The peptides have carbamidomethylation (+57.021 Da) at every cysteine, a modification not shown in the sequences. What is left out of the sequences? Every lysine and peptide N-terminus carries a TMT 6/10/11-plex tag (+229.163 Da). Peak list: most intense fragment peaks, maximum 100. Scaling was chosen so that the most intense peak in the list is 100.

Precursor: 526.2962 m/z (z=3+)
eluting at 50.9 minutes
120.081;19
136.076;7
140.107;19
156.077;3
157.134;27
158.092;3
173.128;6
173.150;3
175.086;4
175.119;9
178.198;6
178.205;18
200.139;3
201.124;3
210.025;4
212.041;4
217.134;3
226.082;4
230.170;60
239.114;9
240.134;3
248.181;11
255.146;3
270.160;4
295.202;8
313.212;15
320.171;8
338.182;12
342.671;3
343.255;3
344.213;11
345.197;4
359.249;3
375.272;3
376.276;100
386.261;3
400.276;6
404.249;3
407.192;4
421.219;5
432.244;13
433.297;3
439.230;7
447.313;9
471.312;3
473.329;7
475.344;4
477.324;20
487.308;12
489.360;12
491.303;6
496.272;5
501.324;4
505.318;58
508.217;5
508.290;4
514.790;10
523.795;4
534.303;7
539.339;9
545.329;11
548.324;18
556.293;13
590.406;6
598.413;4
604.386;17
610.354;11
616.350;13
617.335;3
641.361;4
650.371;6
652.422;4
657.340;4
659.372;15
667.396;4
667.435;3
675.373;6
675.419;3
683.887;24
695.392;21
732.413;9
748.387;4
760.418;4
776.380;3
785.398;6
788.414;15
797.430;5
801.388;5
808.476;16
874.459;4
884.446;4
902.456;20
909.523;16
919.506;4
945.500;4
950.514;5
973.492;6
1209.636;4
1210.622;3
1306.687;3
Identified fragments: cleaved tag 230.170; y1-NH3 359.249; y1 376.276; a1 404.249; b1 432.244; y2-H2O 487.308; y2 505.318; b2 545.329; y3 604.386; b3-H2O 641.361; b3 659.372; y4 675.419; a4 760.418; b4 788.414; a5 874.459; b5-H2O 884.446; b5 902.456; a6 945.500; b6 973.492
Interpretation: W[+15.9949]LNENAVEK
Assignment confidence: 90%
Next best: none found
Elemental formula: C65[13C]8H115N15[15N]2O21 | Mass error: +0.3 ppm | Share of listed intensity explained: 37% | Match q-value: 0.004 | Residues the ladder does not order: none

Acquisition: Organism of origin: Mus musculus. The sample: run type: fraction series; material: liver; genotype: Hlcs floxed; time: 24 h fasted; tmt mix: eGFP-injected control and iCre-injected Hlcs liver knockout; fraction: 5. Proteolysis: trypsin. Fragment spectra were generated by HCD and measured on Orbitrap Fusion Lumos.